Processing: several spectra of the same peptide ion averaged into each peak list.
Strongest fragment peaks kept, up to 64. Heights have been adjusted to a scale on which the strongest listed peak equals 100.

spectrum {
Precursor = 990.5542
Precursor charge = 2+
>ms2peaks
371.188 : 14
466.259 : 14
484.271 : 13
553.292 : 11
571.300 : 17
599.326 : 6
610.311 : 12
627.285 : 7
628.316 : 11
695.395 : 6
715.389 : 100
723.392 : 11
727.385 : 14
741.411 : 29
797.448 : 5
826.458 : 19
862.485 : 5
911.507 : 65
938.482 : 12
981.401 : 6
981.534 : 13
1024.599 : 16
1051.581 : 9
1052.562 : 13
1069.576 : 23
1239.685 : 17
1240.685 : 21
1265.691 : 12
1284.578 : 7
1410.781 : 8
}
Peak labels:
* 715.389 = y6
* 911.507 = y8 +PV
* 1024.599 = y9 +L
* 1239.685 = y11 +TN
* 371.188 = b3 +EQL
* 484.271 = b4 +L
* 571.300 = b5 +S
* 628.316 = b6 +G
* 741.411 = b7 +I
* 1069.576 = b10 +TNL
* 1265.691 = b12 +PV
* 466.259 = b4-H2O
* 553.292 = b5-H2O
* 610.311 = b6-H2O
* 723.392 = b7-H2O
* 938.482 = b9-H2O
* 1051.581 = b10-H2O
* 1052.562 = b10-NH3
* 981.534 = precursor-H2O^2
* 1240.685 = y11 M+1
Top candidate: EQLLSGITNLPVPTQIEK
Match probability: 0.90
Chemical formula: C88H150N22O29; Calculated mass: 1979.0939 Da; Order not shown by the fragments: E1-L3, T8-N9, P11-V12, P13-K18

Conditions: Sample organism: Zea mays. Fragmentation: CID.